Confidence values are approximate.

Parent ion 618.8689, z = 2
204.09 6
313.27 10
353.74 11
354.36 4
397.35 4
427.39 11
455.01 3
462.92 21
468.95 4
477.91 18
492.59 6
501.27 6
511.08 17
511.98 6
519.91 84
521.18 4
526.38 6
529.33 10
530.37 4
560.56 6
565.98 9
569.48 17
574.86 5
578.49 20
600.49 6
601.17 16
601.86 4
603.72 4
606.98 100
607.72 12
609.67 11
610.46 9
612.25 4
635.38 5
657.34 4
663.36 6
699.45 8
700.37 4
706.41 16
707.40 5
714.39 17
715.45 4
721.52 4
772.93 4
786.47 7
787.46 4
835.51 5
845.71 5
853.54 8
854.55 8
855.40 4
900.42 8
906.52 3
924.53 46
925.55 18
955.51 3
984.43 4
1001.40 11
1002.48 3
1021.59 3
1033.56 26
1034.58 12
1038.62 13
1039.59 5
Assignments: 204.09 y2; 529.33 y5; 657.34 y6; 714.39 y7; 924.53 y9; 462.92 y9^2+; 1038.62 y10; 519.91 y10^2+; 569.48 y11^2+; 313.27 b3; 1033.56 b10; 906.52 y9-H2O; 1021.59 y10-NH3; 609.67 p-H2O^2+; 530.37 y5 M+1; 715.45 y7 M+1; 925.55 y9 M+1; 1034.58 b10 M+1; 1039.59 y10 M+1
Peptide: VVNPLGKPIDGK (very strong, 99%)
Chemical formula: C56H97N15O16
Calculated mass: 1235.7238 Da
Bonds covered: 7 of 11

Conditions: The study's record names Bathymodiolus thermophilus and Bathymodiolus azoricus. Protease: trypsin. MS2 resolution: low (0.5 m/z tolerance).